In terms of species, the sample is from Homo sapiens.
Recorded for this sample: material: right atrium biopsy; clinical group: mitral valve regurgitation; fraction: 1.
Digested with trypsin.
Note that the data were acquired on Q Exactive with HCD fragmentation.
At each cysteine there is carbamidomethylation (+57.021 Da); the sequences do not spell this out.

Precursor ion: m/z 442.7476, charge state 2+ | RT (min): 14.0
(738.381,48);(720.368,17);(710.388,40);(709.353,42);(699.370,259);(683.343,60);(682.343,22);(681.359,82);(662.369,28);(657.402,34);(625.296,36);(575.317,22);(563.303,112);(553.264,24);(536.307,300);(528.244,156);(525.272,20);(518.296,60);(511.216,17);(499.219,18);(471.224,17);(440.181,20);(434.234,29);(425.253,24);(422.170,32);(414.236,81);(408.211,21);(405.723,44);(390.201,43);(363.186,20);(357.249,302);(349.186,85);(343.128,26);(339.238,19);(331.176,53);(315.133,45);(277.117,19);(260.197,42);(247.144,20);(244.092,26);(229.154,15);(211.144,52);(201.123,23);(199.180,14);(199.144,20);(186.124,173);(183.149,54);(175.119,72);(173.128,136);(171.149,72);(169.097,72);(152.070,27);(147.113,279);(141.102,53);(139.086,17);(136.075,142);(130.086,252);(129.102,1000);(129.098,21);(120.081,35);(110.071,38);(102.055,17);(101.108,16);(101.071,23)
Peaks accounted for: no ion series assigned
Suggested sequence: no reliable match
Precursor neutral mass: 883.481 Da